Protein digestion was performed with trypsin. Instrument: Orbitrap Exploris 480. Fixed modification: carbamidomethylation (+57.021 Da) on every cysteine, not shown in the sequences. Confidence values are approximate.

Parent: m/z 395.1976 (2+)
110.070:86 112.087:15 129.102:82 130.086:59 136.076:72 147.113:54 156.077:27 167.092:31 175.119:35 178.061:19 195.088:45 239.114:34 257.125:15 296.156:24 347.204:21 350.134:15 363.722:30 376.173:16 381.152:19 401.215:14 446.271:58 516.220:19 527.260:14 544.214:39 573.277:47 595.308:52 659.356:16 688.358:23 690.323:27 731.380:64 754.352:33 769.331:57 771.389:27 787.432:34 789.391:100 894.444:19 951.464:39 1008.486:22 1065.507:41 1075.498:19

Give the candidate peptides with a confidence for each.
GHADYVK
Assignment confidence: strong
Could also be: none close

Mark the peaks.
Imm-H	110.070
y1-H2O	129.102
y1-NH3	130.086
Imm-Y	136.076
y1	147.113
a2	167.092
b2	195.088
internal-ADY	350.134
b4	381.152
a5	516.220
b5	544.214
y5	595.308
parent	789.391